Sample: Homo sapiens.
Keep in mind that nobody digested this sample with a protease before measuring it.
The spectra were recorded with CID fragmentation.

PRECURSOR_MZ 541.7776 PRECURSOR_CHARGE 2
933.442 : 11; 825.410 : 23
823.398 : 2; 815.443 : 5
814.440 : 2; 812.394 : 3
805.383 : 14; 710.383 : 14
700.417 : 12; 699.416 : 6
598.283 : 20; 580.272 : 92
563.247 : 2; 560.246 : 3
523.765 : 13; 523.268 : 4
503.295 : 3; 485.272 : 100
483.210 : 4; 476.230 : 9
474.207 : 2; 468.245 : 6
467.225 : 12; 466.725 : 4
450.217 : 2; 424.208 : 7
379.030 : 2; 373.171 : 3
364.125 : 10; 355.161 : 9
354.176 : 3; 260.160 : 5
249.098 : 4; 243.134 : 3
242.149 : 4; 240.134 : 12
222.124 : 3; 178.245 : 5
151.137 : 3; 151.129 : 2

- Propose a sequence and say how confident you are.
  EKDPQPQQL - 0.99

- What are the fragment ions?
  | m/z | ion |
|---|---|
| 240.13 | b2-H2O |
| 242.15 | y2-H2O |
| 243.13 | y2-NH3 |
| 260.16 | y2 |
| 354.18 | int. QPQ |
| 355.16 | b3-H2O |
| 373.17 | b3 |
| 467.23 | b8-H2O++ |
| 468.25 | y4-NH3 |
| 476.23 | b8++ |
| 485.27 | y4 |
| 580.27 | b5-H2O |
| 598.28 | b5 |
| 710.38 | y6 |
| 805.38 | b7-H2O |
| 823.40 | b7 |
| 825.41 | y7 |
| 933.44 | b8-H2O |

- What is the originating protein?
  PML-RARA-regulated adapter molecule 1 (PRAM1, Q96QH2), residues 547 to 555.

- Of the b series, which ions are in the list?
  b3, b5, b7 and b8.

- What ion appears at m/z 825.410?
  The peak at m/z 825.410 is assigned to y7, which represents the last 7 residues (DPQPQQL), charge 1+.